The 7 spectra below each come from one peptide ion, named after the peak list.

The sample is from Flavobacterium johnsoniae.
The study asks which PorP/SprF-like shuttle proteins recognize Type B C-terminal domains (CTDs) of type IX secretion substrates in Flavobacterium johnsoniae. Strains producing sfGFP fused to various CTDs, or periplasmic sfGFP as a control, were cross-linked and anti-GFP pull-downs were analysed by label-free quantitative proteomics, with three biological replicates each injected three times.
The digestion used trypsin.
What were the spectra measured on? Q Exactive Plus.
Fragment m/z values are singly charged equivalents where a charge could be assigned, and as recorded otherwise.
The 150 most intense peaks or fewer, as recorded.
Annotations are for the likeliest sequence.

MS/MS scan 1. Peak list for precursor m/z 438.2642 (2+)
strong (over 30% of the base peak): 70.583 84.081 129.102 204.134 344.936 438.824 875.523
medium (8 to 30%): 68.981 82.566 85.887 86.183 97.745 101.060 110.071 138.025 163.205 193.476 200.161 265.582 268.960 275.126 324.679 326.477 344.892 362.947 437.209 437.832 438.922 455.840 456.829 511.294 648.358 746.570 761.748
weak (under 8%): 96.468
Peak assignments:
- y2 +GK, 204.13
- y5 +HAV, 511.29
- y6 +H, 648.36
- y6 2+, 324.68
- y1-H2O, 129.10
- precursor, 875.52
- immonium K-NH3, 84.08
- immonium H, 110.07
Ranked matches: {"KVHHAVGK": "90%"}
Elemental formula: C39H66N14O9 | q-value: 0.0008 | Observed mass: 874.514 Da

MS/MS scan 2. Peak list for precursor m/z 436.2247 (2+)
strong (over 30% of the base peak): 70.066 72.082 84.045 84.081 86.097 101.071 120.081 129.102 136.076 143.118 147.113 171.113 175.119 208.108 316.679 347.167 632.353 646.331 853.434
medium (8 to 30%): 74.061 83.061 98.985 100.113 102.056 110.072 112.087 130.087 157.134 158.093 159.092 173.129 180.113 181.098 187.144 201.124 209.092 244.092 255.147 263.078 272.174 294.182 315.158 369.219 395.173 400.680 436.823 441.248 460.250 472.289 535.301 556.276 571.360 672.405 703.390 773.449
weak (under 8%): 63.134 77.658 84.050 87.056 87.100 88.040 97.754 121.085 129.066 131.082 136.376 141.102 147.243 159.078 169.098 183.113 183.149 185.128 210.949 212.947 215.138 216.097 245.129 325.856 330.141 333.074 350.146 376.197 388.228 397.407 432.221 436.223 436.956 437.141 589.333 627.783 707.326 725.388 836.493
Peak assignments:
- y1 +R, 175.12
- y3 +GD, 347.17
- y4 +L, 460.25
- y5 +W, 646.33
- y1-NH3, 158.09
- y3-NH3, 330.14
- y5-NH3 2+, 315.16
- b2-H2O, 208.11
- b2-NH3, 209.09
- b3-NH3, 395.17
- a1, 101.07
- precursor 2+, 436.22
- immonium P, 70.07
- immonium Q-NH3, 84.05
- immonium L/I, 86.10
- immonium D, 88.04
- immonium R-NH3, 112.09
- immonium W, 159.09
- immonium L/I iso1, 87.10
Ranked matches: {"QPWLGDR": "90%"}
Elemental formula: C39H58N12O11 | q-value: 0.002 | Observed mass: 870.435 Da

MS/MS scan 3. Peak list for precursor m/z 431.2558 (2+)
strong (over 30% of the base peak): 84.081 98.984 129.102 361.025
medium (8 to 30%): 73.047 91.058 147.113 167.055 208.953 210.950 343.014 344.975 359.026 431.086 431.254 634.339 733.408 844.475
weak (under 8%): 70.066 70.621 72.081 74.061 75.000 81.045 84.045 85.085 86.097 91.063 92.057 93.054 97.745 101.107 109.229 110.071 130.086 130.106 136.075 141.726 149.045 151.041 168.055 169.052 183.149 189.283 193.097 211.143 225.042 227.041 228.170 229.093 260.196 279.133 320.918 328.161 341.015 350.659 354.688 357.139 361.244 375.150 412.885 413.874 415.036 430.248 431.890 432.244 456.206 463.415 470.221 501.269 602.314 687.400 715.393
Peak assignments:
- y1 +K, 147.11
- y2 +I, 260.20
- y3 +T, 361.24
- y6 +GSE, 634.34
- y7 +V, 733.41
- b2 +KV, 228.17
- b5 +GSE, 501.27
- b6 +T, 602.31
- b7 +I, 715.39
- y1-H2O, 129.10
- y1-NH3, 130.09
- b2-NH3, 211.14
- a1, 101.11
- a7, 687.40
- precursor 2+, 431.25
- immonium V, 72.08
- immonium T, 74.06
- immonium E-H2O, 84.05
- immonium K-NH3, 84.08
- immonium L/I, 86.10
- immonium K-NH3 iso1, 85.09
- y1-H2O iso1, 130.11
Ranked matches: {"KVGSETIK": "99%"}
Elemental formula: C37H68N10O13 | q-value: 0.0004 | Observed mass: 860.497 Da

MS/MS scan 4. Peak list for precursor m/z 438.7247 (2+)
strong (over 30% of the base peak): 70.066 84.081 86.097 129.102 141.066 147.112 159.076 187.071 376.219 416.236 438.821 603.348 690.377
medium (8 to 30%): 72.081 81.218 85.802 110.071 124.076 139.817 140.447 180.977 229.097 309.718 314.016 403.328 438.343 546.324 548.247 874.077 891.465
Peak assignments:
- y1 +K, 147.11
- y4 +SAA, 376.22
- y6 +GI, 546.32
- y7 +G, 603.35
- y8 +S, 690.38
- b2 +GE, 187.07
- y1-H2O, 129.10
- a2, 159.08
- immonium K-NH3, 84.08
- immonium L/I, 86.10
Ranked matches: {"GESGGISAAK": "99%"}
Elemental formula: C35H61N11O15 | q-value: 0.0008 | Observed mass: 875.435 Da

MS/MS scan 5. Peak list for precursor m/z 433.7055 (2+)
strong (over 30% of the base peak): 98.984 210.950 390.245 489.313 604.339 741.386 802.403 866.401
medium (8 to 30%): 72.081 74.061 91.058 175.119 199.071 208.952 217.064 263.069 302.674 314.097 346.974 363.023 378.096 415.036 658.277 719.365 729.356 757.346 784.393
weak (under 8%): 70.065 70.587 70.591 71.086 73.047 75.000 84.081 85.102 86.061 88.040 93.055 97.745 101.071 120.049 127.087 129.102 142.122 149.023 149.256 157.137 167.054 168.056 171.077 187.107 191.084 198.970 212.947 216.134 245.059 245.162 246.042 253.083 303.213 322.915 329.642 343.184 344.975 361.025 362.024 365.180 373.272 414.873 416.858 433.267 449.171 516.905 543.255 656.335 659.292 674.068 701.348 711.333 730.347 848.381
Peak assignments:
- y1 +R, 175.12
- y2 +K, 303.21
- y3 +S, 390.25
- y4 +V, 489.31
- y4 2+, 245.16
- y5 +D, 604.34
- y5 2+, 302.67
- y6 +D, 719.37
- b2 +M[Oxidation]D, 263.07
- b3 +D, 378.10
- b2-CH4SO, 199.07
- b2-H2O, 245.06
- b3-CH4SO, 314.10
- a1, 120.05
- precursor, 866.40
- immonium V, 72.08
- immonium K-NH3, 84.08
- immonium D, 88.04
Ranked matches: {"M[Oxidation]DDVSKR": "99%"}
Elemental formula: C33H59N11O14S | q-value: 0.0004 | Observed mass: 865.396 Da

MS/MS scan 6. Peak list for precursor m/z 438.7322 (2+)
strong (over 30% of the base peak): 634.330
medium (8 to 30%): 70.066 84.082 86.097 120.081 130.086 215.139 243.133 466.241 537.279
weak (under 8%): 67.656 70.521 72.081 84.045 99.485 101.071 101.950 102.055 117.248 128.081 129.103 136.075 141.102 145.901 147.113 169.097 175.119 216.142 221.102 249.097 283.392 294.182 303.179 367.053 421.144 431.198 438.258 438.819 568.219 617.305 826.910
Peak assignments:
- y1 +R, 175.12
- y2 +Q, 303.18
- y3 +Y, 466.24
- y4 +A, 537.28
- y5 +P, 634.33
- b2 +LE, 243.13
- y5-NH3, 617.31
- a2, 215.14
- int. PA-CO, 141.10
- int. PA, 169.10
- immonium P, 70.07
- immonium E-H2O, 84.05
- immonium L/I, 86.10
- immonium Q, 101.07
- immonium E, 102.06
- immonium Y, 136.08
- a2 iso1, 216.14
Ranked matches: {"LEPAYQR": "99%"}
Elemental formula: C39H61N11O12 | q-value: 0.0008 | Observed mass: 875.450 Da

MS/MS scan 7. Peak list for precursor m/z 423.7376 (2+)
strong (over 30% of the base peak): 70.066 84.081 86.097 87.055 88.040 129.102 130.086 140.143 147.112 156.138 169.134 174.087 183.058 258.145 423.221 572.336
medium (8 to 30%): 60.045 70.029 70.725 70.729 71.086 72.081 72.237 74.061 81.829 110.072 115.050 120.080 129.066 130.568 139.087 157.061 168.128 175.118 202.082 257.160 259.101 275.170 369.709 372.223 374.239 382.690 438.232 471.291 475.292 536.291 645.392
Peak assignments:
- y1 +K, 147.11
- y2 +Q, 275.17
- y3 +V, 374.24
- y6 +GLT, 645.39
- b2 +NS, 202.08
- b3 +G, 259.10
- y1-H2O, 129.10
- y1-NH3, 130.09
- y2-H2O, 257.16
- y2-NH3, 258.15
- a1, 87.06
- a2, 174.09
- immonium S, 60.05
- immonium V, 72.08
- immonium T, 74.06
- immonium K-NH3, 84.08
- immonium L/I, 86.10
Ranked matches: {"NSGLTVQK": "99%"}
Elemental formula: C35H63N11O13 | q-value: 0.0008 | Observed mass: 845.461 Da